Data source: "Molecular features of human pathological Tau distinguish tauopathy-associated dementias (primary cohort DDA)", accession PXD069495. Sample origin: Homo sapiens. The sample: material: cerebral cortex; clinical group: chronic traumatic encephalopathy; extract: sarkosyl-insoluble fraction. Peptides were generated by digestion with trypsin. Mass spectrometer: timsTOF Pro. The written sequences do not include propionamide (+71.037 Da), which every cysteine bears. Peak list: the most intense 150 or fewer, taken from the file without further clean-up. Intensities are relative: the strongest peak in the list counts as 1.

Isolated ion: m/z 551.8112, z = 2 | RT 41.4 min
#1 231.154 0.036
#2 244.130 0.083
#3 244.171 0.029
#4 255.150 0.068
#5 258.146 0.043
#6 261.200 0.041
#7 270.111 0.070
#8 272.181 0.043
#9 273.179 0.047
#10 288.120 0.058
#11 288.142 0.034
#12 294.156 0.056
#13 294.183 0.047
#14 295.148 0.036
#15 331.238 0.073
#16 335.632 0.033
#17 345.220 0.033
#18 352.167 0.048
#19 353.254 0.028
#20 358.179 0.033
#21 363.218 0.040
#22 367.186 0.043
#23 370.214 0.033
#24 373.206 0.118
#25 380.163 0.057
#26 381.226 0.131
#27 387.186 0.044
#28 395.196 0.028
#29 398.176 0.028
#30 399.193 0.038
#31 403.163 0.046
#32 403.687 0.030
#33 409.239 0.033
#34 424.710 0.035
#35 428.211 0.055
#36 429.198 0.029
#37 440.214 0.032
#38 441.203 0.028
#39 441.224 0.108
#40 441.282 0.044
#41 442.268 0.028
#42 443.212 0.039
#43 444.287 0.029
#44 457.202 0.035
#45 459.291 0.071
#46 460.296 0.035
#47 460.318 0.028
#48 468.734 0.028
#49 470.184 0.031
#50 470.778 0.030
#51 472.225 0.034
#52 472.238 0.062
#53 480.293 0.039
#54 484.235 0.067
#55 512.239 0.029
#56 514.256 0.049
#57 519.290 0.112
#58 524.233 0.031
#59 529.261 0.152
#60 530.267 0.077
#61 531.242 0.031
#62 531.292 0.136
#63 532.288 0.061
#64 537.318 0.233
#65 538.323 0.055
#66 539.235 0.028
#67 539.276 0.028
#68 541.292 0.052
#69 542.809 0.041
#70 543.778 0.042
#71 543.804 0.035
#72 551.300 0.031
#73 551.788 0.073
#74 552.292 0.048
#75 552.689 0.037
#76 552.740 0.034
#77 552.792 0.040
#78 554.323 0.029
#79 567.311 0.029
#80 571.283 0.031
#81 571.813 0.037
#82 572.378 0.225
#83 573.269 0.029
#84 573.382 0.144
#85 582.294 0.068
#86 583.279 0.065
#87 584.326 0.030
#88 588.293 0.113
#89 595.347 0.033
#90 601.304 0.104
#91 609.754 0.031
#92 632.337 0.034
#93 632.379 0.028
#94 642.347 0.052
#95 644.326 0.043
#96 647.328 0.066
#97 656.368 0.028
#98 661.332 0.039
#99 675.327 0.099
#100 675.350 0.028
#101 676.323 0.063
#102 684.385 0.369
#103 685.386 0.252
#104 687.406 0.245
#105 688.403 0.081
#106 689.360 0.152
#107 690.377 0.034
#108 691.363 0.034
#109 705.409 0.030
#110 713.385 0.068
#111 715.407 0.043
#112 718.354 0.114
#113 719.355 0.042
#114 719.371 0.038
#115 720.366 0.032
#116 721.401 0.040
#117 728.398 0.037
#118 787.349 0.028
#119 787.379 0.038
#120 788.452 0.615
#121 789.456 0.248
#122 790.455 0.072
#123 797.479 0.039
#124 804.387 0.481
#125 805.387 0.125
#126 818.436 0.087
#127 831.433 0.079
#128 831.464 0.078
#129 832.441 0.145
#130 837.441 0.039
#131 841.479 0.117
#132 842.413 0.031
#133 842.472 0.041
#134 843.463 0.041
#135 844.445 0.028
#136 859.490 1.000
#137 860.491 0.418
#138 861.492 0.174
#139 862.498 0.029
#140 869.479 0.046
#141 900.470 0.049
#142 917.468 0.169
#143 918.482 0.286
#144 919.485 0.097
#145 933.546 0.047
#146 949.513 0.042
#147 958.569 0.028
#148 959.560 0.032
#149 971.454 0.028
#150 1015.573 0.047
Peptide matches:
#1 SGVATDIQALK 99%
Modified residues: none; Formula: C47H83N13O17; Share of listed intensity explained: 34%; Bonds covered: 7 of 10; Specificity: one end was not made by the enzyme
Assignments: 331.238 is y3 | 459.291 is y4 | 572.378 is y5 | 687.406 is y6 | 788.452 is y7 | 859.490 is y8 | 1015.573 is y10 | 244.130 is b3 | 531.242 is b6 | 644.326 is b7 | 441.282 is y4-H2O | 442.268 is y4-NH3 | 841.479 is y8-H2O | 470.778 is y9-H2O^2 | 542.809 is parent-H2O^2 | 270.111 is int ATD-H2O | 288.120 is int ATD | 387.186 is int VATD | 460.296 is y4 M+1 | 573.382 is y5 M+1 | 789.456 is y7 M+1 | 790.455 is y7 M+2 | 860.491 is y8 M+1 | 861.492 is y8 M+2 | 862.498 is y8 M+3